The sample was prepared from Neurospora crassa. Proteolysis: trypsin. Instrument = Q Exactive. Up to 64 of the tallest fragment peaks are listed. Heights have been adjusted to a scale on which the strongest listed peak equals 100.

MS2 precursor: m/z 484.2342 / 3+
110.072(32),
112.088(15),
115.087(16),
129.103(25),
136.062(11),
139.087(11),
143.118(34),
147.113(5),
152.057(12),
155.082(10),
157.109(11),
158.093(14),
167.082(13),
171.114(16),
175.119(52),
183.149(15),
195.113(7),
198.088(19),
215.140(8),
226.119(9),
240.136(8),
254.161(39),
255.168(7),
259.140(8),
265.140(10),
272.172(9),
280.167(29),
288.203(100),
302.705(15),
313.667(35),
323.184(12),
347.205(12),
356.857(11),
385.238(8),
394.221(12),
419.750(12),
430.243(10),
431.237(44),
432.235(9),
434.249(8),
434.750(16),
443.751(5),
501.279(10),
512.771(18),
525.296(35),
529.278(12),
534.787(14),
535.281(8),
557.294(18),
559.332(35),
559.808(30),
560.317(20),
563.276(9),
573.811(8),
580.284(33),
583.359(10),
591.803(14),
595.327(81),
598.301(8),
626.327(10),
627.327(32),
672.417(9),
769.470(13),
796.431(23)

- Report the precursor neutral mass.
  It is 1449.681 Da, since (m/z − 1.00728) × 3 gives that value.

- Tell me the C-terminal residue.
  R, arginine.

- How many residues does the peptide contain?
  The peptide is 13 residues long.

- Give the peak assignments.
  - 175.119: y1 +R
- 347.205: y3 +AT
- 557.294: y10++
- 171.114: b2 +VA
- 157.109: y1-H2O
- 158.093: y1-NH3
- 259.140: y2-NH3
- 501.279: y5-CH4SO
- 796.431: y8-CH4SO
- 525.296: y10-CH4SO++
- 591.803: y11-H3PO4++
- 627.327: y12-H3PO4++
- 240.136: b3-H3PO4
- 430.243: b9-H3PO4++
- 143.118: a2
- 112.088: R-NH3 immonium

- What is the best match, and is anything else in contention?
  VAS[Phospho]PRPPTAM[Oxidation]ATR
How sure: 0.98

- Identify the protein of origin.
  Response regulator (rrg-1, V5IP58), residues 834 to 846.

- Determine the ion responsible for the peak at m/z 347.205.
  The ion y3 gives the peak at m/z 347.205; it corresponds to the last 3 residues (ATR), charge 1+.